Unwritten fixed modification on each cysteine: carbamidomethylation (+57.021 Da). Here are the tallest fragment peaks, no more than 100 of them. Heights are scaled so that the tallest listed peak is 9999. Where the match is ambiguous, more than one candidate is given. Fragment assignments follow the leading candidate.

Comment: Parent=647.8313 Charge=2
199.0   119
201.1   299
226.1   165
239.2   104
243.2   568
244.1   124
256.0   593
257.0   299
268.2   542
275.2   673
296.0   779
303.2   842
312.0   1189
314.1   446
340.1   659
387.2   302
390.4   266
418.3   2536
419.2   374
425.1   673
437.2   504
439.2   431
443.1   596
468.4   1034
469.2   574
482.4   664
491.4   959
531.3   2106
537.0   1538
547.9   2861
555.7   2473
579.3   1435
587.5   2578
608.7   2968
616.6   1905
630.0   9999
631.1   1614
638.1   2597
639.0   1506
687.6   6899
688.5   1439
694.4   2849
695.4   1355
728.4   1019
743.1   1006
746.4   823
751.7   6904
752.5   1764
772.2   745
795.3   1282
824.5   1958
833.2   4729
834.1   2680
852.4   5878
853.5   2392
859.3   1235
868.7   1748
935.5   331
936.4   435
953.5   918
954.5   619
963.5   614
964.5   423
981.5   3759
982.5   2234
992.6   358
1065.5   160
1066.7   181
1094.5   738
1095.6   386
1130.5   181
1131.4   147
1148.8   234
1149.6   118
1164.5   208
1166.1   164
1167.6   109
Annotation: [(303.2, "y2"), (418.3, "y3"), (531.3, "y4"), (694.4, "y5"), (795.3, "y6"), (852.4, "y7"), (981.5, "y8"), (491.4, "y8 2+"), (1094.5, "y9"), (547.9, "y9 2+"), (201.1, "b2"), (314.1, "b3"), (443.1, "b4"), (992.6, "b9"), (963.5, "y8-H2O"), (296.0, "b3-H2O"), (425.1, "b4-H2O"), (746.4, "b7-H2O"), (419.2, "y3 isotope"), (695.4, "y5 isotope"), (853.5, "y7 isotope"), (982.5, "y8 isotope"), (1095.6, "y9 isotope")]
Proposed sequence: EAIEGTYIDK[+27.9949]K (prob. 0.90)
Modifications: formylation on K10
Monoisotopic mass: 1293.6452 Da
Backbone bonds with an ion: 8 of 10
Measured neutral mass: 1293.648 Da

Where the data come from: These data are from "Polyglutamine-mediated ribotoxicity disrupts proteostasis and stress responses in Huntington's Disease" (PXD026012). Organisms in this study: Homo sapiens and Mus musculus. Proteins were subjected to digestion with trypsin. Expect fragment mass errors of up to 0.5 m/z.